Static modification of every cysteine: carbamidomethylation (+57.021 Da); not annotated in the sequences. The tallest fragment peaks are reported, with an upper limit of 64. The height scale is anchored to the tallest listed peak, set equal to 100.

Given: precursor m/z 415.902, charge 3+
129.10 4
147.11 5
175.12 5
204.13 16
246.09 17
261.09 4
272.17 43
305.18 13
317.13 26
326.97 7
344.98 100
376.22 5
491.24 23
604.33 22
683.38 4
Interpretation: NMAVLILDATGK [confident, 99%]
PTMs: none
Monoisotopic mass: 1244.6799 Da
Intensity explained: 45%
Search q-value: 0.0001
From protein: DNA-directed RNA polymerase subunit beta' (rpoC, Q57CP9)
Identified fragments:
  129.10 y1-H2O+
  147.11 y1+
  204.13 y2+
  246.09 b2+
  305.18 y3+
  317.13 b3+
  376.22 y4+
  491.24 y5+
  604.33 y6+

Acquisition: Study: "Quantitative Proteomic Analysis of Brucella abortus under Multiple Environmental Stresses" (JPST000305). The sample is from Brucella abortus. Sample details: strain: 104-M; material: cells. The protease here was trypsin. The instrument used was Q Exactive.